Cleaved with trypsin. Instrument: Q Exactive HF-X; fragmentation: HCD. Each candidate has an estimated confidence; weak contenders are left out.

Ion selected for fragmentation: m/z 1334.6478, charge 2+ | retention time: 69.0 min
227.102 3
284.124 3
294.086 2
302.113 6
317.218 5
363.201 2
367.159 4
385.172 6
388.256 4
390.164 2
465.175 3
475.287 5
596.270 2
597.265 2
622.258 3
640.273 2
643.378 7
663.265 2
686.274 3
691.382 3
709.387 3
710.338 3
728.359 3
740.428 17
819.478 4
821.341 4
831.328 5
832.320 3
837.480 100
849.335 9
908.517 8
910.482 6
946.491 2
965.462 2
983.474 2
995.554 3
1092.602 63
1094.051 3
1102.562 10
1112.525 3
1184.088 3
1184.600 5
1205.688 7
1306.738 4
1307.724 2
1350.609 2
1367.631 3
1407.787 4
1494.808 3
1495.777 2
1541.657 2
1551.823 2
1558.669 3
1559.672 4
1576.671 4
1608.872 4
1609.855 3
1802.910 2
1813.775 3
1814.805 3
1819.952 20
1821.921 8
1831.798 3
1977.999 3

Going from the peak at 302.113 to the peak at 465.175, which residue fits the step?
Spacing 163.062 -> tyrosine (Y), residue mass 163.063.

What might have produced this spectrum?
* WDYPEGTPNGGSTTLPSAPPPASAGLK (almost certain, 99%)

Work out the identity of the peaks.
227.102 is internal-PE; 284.124 is internal-PEG; 302.113 is b2; 317.218 is y3; 363.201 is internal-APPP; 385.172 is internal-PEGT; 388.256 is y4; 390.164 is internal-YPE; 465.175 is b3; 475.287 is y5; 596.270 is internal-PEGTPN; 643.378 is y7; 740.428 is y8; 819.478 is y9-H2O; 821.341 is a7; 831.328 is b7-H2O; 837.480 is y9; 849.335 is b7; 908.517 is y10; 910.482 is y20++; 995.554 is y11; 1092.602 is y12; 1094.051 is y24-NH3++; 1102.562 is y24++; 1184.088 is y25++; 1205.688 is y13; 1306.738 is y14; 1407.787 is y15; 1494.808 is y16; 1551.823 is y17; 1558.669 is b15-H2O; 1559.672 is b15-NH3; 1576.671 is b15; 1608.872 is y18; 1802.910 is y20-NH3; 1813.775 is b18-H2O; 1814.805 is b18-NH3; 1819.952 is y20; 1831.798 is b18; 1977.999 is y22

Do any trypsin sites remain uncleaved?
No.

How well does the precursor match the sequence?
The m/z should be 1334.6481 in theory, so the error is -0.2 ppm.

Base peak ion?
For m/z 837.480, the assignment is y9: the last 9 residues (PPPASAGLK), charge 1+.